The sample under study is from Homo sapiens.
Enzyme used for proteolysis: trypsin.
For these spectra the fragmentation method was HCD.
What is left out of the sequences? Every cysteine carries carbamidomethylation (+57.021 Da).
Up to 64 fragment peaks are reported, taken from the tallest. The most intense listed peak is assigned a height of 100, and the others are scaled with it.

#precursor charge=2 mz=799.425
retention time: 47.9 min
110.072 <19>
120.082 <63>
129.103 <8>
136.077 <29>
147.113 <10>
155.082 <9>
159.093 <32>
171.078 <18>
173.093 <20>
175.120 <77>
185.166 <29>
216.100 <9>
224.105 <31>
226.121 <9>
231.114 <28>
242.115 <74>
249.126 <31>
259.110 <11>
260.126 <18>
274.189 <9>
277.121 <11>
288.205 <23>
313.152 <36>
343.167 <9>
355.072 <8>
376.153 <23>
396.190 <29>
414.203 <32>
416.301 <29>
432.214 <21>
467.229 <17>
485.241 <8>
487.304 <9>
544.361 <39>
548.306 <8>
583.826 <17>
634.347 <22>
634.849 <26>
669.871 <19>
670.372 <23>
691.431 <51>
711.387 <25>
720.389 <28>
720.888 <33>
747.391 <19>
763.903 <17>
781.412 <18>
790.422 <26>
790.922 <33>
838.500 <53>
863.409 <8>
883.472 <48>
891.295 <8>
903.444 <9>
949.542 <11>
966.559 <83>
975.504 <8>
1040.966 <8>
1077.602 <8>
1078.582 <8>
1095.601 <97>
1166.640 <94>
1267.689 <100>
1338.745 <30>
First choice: ASTATAEQFFQKLR
How sure: confident
Modifications: none
Calculated monoisotopic mass: 1596.8260 Da
Cleavages seen: 13 of 13
Protein match: Protein kinase C-binding protein NELL2 (NELL2, Q99435)
Organism: Homo sapiens
Measured neutral mass: 1596.835 Da
Order not fixed by the main ion series: none
Interpreted peaks: [(175.120, "y1"), (288.205, "y2"), (416.301, "y3"), (544.361, "y4"), (691.431, "y5"), (838.500, "y6"), (966.559, "y7"), (1095.601, "y8"), (548.306, "y8 2+"), (1166.640, "y9"), (583.826, "y9 2+"), (1267.689, "y10"), (634.347, "y10 2+"), (669.871, "y11 2+"), (720.389, "y12 2+"), (763.903, "y13 2+"), (260.126, "b3"), (432.214, "b5"), (1077.602, "y8-H2O"), (1078.582, "y8-NH3"), (711.387, "y12-H2O 2+"), (242.115, "b3-H2O"), (313.152, "b4-H2O"), (414.203, "b5-H2O"), (485.241, "b6-H2O"), (790.422, "precursor-H2O 2+"), (155.082, "internal TA-H2O"), (173.093, "internal TA"), (120.082, "F immonium"), (634.849, "y10 2+ iso1"), (670.372, "y11 2+ iso1"), (720.888, "y12 2+ iso1"), (790.922, "precursor-H2O 2+ iso1")]